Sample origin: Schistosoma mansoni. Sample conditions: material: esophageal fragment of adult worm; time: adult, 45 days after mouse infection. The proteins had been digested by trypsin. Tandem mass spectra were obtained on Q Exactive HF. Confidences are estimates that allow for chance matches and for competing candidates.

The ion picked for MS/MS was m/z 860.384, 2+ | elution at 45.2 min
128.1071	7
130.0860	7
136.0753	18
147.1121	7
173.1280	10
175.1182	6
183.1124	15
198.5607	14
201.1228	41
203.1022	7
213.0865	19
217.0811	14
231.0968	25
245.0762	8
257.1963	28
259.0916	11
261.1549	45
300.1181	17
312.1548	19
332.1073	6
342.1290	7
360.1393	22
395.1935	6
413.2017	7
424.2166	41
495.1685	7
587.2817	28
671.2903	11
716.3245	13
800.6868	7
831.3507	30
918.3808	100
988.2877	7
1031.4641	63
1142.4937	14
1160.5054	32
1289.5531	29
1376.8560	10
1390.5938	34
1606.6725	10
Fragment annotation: 147.1121 = y1 +K; 261.1549 = y2 +N; 424.2166 = y3 +Y; 587.2817 = y4 +Y; 716.3245 = y5 +E; 831.3507 = y6 +D; 918.3808 = y7 +S; 1031.4641 = y8 +L; 1160.5054 = y9 +E; 1289.5531 = y10 +E; 1390.5938 = y11 +T; 1606.6725 = y13 +SE; 201.1228 = b2 +LS; 130.0860 = y1-17; 1142.4937 = y9-18; 183.1124 = b2-18; 312.1548 = b3-18; 413.2017 = b4-18; 671.2903 = b6-18; 173.1280 = a2; 203.1022 = internal ET-28; 213.0865 = internal ET-18; 217.0811 = internal SE; 231.0968 = internal ET; 245.0762 = internal DE; 259.0916 = internal EE; 332.1073 = internal SDE; 342.1290 = internal ETE-18; 360.1393 = internal ETE; 495.1685 = internal SDEY; 136.0753 = immonium Y
Possible peptides:
1. LSETEELSDEYYNK: confident, 99%
PTMs: none | Formula: C74H110N16O31 | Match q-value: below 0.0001 | Species: Schistosoma mansoni | Observed mass: 1718.753 Da